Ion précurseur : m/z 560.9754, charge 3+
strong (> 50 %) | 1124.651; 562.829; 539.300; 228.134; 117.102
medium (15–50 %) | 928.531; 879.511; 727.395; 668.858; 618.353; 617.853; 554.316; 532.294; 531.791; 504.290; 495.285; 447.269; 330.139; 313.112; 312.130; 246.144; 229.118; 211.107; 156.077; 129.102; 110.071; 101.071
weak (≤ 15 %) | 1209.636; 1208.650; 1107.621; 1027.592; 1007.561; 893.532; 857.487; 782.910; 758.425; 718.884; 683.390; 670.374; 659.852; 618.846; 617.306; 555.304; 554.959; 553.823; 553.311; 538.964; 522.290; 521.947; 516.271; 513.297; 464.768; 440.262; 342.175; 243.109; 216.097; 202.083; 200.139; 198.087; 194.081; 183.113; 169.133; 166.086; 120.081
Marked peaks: 101.071 is immonium Q | 198.087 is int SQ-H2O | 200.139 is a2 | 202.083 is int NS | 211.107 is b2-NH3 | 216.097 is int SQ | 228.134 is b2 | 229.118 is y2-NH3 | 243.109 is int QN | 246.144 is y2 | 312.130 is int QNS-H2O | 330.139 is int QNS | 342.175 is b3 | 464.768 is y10++ | 531.791 is b10-NH3++ | 554.316 is y12-NH3++ | 555.304 is precursor-NH3+++ | 562.829 is y12++ | 670.374 is y14++ | 718.884 is y15-NH3++ | 727.395 is y15++ | 758.425 is y8 | 782.910 is y16-NH3++ | 857.487 is y9 | 928.531 is y10 | 1027.592 is y11 | 1107.621 is y12-NH3 | 1124.651 is y12
Top hit: VQNSQPVAVRGGGGKQV (secure)
Chemical formula: C70H121N25O23 | Monoisotopic mass: 1679.9067 Da | Matched intensity: 52% | Cleavages seen: 8 of 16 | Protein: Kinesin-1 heavy chain (KIF5B, P33176)

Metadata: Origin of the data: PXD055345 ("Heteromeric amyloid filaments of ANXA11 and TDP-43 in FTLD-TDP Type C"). This sample is of Homo sapiens origin. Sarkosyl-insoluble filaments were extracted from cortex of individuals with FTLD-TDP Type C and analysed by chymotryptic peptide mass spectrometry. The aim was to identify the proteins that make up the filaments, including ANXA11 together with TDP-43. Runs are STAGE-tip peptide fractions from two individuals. Conditions of this sample: material: prefrontal cortex, sarkosyl-insoluble filament extract; clinical group: FTLD-TDP type C; extract: sarkosyl-insoluble, chymotrypsin digest; fraction: 3. Peptides were generated by digestion with chymotrypsin. Note that the data were acquired on Q Exactive Plus with HCD fragmentation.